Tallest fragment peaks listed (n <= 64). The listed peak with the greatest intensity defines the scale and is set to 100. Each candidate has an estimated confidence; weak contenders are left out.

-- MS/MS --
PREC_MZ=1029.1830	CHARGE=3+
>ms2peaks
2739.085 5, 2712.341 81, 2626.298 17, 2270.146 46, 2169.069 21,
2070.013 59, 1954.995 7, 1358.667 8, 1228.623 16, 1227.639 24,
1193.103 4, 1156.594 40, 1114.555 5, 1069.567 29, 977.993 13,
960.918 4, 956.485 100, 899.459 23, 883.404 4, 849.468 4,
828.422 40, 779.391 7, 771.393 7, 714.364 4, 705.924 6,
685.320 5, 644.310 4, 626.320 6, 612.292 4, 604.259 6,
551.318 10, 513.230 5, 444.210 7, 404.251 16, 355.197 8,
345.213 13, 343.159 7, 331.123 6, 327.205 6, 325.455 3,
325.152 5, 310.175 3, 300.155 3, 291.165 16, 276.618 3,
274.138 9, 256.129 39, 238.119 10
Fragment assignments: 291.165 (y3 +GSK), 404.251 (y4 +L), 551.318 (y5 +F), 771.393 (y7 +GY), 828.422 (y8 +G), 899.459 (y9 +A), 956.485 (y10 +G), 1069.567 (y11 +L), 1156.594 (y12 +S), 1227.639 (y13 +A), 1954.995 (y20), 977.993 (y20 2+), 2070.013 (y21 +N(+0.98)), 2169.069 (y22 +V), 2270.146 (y23 +T), 2626.298 (y27), 274.138 (b3 +VSS), 256.129 (b3-H2O), 355.197 (b4-H2O), 685.320 (b8-H2O), 300.155 (int(GEI)), 331.123 (int(SGGE)), 343.159 (int(DNL))
Assignment: VSSVSGGEITVN(+0.98)GKADNLEASLGAGGYFLGSK [98%]
Modifications: deamidation on N12 | Calculated monoisotopic mass: 3084.5251 Da | Source protein: Putative auto-transporter adhesin, head GIN domain (SAMN05444388_101928, A0A1M5HMU5) | Position in protein: 134-165 | Observed mass: 3084.527 Da | Order not shown by the fragments: V1-S3, V4-S5, G6-I9, G13-E19, G26-Y27, G30-K32

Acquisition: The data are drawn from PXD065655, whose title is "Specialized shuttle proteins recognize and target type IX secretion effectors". The analysed material came from Flavobacterium johnsoniae. Experimental condition: strain: CJ1827 (streptomycin-resistant derivative of ATCC 17061); material: cell lysate; medium: Casitone Yeast Extract (CYE); extract: anti-GFP co-immunoprecipitation after DSSO cross-linking. The peptides come from proteins digested with trypsin. The spectra were recorded on Q Exactive Plus. Note that fragments of known charge are reported as if singly charged.